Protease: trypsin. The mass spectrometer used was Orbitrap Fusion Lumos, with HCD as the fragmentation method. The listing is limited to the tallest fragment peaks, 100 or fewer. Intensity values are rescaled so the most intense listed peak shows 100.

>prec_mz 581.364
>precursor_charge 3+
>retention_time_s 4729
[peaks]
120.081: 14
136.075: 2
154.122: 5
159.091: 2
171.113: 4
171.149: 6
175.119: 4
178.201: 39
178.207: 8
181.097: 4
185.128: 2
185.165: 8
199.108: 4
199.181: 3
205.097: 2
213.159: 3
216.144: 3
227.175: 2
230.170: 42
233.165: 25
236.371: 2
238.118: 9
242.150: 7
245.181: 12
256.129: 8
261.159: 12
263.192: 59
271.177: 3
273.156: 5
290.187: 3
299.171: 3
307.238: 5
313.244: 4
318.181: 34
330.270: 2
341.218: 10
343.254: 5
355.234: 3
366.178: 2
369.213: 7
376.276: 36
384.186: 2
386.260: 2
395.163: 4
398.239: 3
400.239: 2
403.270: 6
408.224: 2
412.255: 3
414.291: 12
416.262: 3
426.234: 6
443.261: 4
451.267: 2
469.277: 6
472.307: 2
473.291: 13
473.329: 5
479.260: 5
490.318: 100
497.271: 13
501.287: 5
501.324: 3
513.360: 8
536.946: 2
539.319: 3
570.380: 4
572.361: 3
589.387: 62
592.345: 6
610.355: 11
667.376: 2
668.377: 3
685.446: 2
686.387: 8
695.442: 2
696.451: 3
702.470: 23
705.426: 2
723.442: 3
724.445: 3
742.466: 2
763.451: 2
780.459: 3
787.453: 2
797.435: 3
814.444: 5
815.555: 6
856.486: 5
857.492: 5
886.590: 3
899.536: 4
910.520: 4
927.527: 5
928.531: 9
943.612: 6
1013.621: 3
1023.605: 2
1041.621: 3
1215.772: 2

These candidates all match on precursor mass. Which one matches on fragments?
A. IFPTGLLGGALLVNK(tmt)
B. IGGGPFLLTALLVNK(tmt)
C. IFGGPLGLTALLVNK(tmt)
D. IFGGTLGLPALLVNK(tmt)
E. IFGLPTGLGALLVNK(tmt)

The answer is E. How many b and y ions match? 11 for A, 9 for B, 10 for C, 10 for D and 13 for E.

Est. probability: 99%
Ions assigned: 120.081 -> imm(F), 171.113 -> internal-GL, 181.097 -> internal-PT-H2O, 185.128 -> internal-AL, 185.165 -> internal-LV-CO, 199.108 -> internal-PT, 199.181 -> internal-LL-CO, 205.097 -> internal-FG, 213.159 -> internal-LV, 227.175 -> internal-LL, 230.170 -> intact tag, 233.165 -> a(2)+, 238.118 -> internal-PTG-H2O, 242.150 -> internal-LGA, 256.129 -> internal-PTG, 261.159 -> b(2)+, 290.187 -> a(3)+, 299.171 -> internal-GLGA, 318.181 -> b(3)+, 355.234 -> internal-LGAL, 369.213 -> internal-GLPT, 376.276 -> y(1)+, 426.234 -> internal-PTGLG, 472.307 -> y(7)++, 473.291 -> y(2)-NH3+, 490.318 -> y(2)+, 497.271 -> internal-PTGLGA, 572.361 -> y(3)-NH3+, 589.387 -> y(3)+, 668.377 -> b(7)-H2O+, 685.446 -> y(4)-NH3+, 686.387 -> b(7)+, 702.470 -> y(4)+, 815.555 -> y(5)+, 856.486 -> b(9)+, 857.492 -> b(9)+ M+1, 886.590 -> y(6)+, 899.536 -> a(10)+, 927.527 -> b(10)+, 943.612 -> y(7)+